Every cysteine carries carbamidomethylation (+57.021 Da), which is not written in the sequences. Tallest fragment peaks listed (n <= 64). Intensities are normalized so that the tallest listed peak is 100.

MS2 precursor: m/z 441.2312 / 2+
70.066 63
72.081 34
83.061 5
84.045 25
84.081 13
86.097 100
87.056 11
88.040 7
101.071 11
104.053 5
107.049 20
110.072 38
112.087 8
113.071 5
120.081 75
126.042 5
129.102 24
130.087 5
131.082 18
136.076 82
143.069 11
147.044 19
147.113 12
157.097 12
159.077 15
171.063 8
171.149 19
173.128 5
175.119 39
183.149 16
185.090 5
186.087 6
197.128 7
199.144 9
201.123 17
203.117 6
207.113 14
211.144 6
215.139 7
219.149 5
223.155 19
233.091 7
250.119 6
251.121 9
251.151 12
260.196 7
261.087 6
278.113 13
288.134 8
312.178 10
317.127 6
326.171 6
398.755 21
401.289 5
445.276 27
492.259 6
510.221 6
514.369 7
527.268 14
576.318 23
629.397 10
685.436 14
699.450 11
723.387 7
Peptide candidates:
* ASFMGQLK (high)
Calculated monoisotopic mass: 880.4477 Da
Mass error: +0.2 ppm
Explained intensity: 36%
Bond coverage: 5 of 7
Observed mass: 880.448 Da
Identified fragments: {"L/I immonium": 86.097, "F immonium": 120.081, "y4": 445.276, "Q-NH3 immonium": 84.045, "y1-H2O": 129.102, "y5": 576.318, "a2": 131.082, "b2": 159.077, "K-NH3 immonium": 84.081, "y1": 147.113, "Q immonium": 101.071, "b3-H2O": 288.134, "y2": 260.196, "y6": 723.387, "MGQ internal": 317.127, "M immonium": 104.053, "y1-NH3": 130.087}

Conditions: Sample source (organism): Nasonia vitripennis. Protein digestion was performed with trypsin. Instrument of acquisition: Q Exactive HF.